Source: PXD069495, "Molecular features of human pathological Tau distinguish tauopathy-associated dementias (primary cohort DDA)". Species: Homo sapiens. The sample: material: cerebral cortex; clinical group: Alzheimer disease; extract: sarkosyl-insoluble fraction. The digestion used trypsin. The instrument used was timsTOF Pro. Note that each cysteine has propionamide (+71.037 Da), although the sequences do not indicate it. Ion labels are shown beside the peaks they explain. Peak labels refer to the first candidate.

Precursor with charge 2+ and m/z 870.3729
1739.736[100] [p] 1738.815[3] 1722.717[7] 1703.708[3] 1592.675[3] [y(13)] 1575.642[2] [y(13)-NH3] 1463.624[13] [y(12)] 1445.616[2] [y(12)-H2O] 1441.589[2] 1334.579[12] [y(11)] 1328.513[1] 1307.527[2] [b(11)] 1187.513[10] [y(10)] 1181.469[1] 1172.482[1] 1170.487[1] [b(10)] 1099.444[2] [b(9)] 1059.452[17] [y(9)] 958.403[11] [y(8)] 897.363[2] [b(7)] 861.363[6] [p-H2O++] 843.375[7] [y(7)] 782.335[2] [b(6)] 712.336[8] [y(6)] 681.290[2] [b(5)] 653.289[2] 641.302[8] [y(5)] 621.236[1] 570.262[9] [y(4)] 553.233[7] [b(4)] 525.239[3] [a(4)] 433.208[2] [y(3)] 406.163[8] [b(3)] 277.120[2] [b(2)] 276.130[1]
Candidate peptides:
#1 FEEFQTDMAAHEER	secure, 99%
Theoretical neutral mass: 1738.7257 Da
Explained intensity: 92%
Cleavages seen: 11 of 13
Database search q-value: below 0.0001
From protein: Spectrin alpha chain, non-erythrocytic 1 (SPTAN1, Q13813)
Residues: 191-204
Observed mass: 1738.731 Da
Residues whose order the peaks leave open: E12-R14